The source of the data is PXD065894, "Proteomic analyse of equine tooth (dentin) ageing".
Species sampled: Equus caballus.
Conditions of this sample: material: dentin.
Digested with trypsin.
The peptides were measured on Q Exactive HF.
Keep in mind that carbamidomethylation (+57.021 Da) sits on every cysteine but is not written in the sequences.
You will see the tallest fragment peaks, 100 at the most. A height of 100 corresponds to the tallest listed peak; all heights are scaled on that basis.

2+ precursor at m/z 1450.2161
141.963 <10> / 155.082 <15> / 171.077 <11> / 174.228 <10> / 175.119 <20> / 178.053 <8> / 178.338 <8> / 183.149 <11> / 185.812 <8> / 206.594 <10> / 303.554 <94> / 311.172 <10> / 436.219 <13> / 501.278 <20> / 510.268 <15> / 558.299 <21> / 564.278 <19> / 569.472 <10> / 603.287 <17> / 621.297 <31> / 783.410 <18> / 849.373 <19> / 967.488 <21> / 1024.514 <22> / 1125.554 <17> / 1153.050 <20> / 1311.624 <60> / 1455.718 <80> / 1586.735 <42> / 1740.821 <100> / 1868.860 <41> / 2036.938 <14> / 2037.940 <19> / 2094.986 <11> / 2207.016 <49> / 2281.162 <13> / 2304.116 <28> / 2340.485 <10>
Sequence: no confident match